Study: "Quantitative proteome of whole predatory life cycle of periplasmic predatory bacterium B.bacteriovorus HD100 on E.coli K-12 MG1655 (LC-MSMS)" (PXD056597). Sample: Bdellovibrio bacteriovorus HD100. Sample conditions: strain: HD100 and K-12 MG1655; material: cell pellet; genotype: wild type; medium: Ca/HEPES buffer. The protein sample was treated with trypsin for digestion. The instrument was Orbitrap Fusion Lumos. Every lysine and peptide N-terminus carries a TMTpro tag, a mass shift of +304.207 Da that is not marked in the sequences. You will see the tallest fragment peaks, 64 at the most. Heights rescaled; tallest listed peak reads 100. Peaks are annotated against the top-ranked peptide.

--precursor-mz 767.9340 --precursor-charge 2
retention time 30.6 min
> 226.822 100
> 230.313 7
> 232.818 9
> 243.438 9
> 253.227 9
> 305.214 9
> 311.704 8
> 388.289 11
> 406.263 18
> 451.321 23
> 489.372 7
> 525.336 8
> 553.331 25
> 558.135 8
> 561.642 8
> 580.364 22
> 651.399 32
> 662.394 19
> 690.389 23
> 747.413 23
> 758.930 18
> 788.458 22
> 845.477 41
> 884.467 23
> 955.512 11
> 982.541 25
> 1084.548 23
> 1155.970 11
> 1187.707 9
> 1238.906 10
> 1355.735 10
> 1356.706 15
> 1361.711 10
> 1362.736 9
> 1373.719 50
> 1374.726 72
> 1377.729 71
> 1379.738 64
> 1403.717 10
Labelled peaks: 451.321 (y1+ +K); 580.364 (y2+ +E); 651.399 (y3+ +A); 788.458 (y4+ +H); 845.477 (y5+ +G); 982.541 (y6+ +H); 406.263 (b1+ +T); 553.331 (b2+ +F); 690.389 (b3+ +H); 747.413 (b4+ +G); 884.467 (b5+ +H); 955.512 (b6+ +A); 1084.548 (b7+ +E); 525.336 (a2+); 662.394 (a3+); 758.930 (prec-H2O++); 305.214 (cleaved tag)
Match: TFHGHAEK (confidence 0.99)
Mods: only the fixed ones
Formula: C57[13C]14H109N15[15N]4O18
Intensity explained: 41%
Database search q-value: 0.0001
Protein's organism: Bdellovibrio bacteriovorus
Residues whose order the peaks leave open: none